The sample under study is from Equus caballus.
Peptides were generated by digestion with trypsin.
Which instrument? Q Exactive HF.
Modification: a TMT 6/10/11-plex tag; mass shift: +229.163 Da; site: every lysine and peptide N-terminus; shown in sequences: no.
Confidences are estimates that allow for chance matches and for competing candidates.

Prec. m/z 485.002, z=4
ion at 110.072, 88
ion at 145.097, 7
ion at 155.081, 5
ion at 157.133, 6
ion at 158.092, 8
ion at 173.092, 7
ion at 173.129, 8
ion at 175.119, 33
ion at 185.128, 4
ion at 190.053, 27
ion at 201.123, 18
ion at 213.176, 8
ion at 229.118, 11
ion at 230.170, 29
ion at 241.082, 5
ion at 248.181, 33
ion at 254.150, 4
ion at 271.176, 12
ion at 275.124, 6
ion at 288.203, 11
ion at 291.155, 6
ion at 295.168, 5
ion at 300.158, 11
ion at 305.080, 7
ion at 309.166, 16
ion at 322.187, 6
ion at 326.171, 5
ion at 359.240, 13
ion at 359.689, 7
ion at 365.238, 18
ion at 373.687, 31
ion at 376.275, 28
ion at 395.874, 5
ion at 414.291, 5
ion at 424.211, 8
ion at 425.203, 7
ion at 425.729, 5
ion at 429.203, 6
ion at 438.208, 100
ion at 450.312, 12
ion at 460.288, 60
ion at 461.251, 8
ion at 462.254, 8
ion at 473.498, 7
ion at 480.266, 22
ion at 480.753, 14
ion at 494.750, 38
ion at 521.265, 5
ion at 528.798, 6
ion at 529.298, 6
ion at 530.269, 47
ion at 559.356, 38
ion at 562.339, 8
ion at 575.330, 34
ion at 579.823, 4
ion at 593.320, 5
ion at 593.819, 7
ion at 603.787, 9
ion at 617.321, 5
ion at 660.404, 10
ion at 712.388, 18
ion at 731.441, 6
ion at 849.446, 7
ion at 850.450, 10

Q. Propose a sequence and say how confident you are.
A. YSHEEIAM[Oxidation]ATVTALR (confident)

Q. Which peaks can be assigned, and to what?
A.
mz,ion
175.12,y1
288.20,y2
359.24,y3
460.29,y4
559.36,y5
660.40,y6
731.44,y7
480.27,b2
617.32,b3
309.17,b3++
373.69,b4++
438.21,b5++
494.75,b6++
530.27,b7++
603.79,b8++
158.09,y1-NH3
271.18,y2-NH3
462.25,b2-H2O
300.16,b3-H2O++
429.20,b5-H2O++
521.27,b7-H2O++
365.24,a1
480.75,parent-NH3++++
145.10,AT-CO internal
155.08,AT-H2O internal
157.13,IA-CO internal
173.09,AT internal
173.13,TV-CO internal
185.13,IA internal
201.12,TV internal
110.07,imm H
230.17,cleaved tag

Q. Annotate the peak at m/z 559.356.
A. The ion y5 accounts for m/z 559.356: the last 5 residues (VTALR), charge 1+.

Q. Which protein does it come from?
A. Fructose-bisphosphate aldolase (ALDOA, A0A3Q2L254), residues 288 to 302.

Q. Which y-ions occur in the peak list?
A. y1, y2, y3, y4, y5, y6 and y7.

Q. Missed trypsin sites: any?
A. Missed sites: 0.